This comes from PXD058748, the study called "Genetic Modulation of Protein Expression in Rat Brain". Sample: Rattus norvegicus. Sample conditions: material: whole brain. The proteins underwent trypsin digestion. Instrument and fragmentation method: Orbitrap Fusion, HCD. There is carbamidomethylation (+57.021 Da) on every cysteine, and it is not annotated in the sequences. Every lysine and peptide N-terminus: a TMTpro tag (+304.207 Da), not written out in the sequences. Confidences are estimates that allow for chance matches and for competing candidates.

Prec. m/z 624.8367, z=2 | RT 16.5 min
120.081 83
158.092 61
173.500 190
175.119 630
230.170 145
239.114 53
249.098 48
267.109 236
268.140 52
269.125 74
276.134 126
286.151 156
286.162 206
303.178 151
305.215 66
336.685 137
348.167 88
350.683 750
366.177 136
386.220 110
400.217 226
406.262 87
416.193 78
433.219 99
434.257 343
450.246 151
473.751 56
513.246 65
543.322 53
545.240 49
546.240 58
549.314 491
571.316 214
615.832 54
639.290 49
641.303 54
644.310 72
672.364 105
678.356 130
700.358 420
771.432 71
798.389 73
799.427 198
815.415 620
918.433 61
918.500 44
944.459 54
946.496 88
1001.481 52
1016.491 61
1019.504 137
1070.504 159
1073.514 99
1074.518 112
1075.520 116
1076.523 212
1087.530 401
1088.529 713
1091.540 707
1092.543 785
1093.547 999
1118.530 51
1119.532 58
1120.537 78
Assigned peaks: 120.081 Imm-F; 158.092 y1-NH3; 175.119 y1; 286.151 y2-NH3; 303.178 y2; 305.215 cleaved tag; 348.167 int. HEV-H2O; 366.177 int. HEV; 400.217 b4++; 406.262 a1; 433.219 y3-NH3; 434.257 b1; 450.246 y3; 473.751 b5++; 513.246 int. HEVF; 543.322 a2; 549.314 y4; 571.316 b2; 615.832 p-H2O++; 672.364 a3; 678.356 y5; 700.358 b3; 771.432 a4; 798.389 y6-NH3; 799.427 b4; 815.415 y6; 918.500 a5; 946.496 b5
Leading candidate: EHEVFQR (confidence 0.99)
Modified residues: only the fixed ones
Chemical formula: C49[13C]7H86N14[15N]2O16
Theoretical neutral mass: 1247.6583 Da
Error: +0.4 ppm
Backbone bonds with an ion: 6 of 6
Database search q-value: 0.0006
From protein: DnaJ homolog subfamily A member 2 (Dnaja2, O35824)
Position in protein: 256-262
Observed mass: 1247.659 Da
Order not fixed by the main ion series: none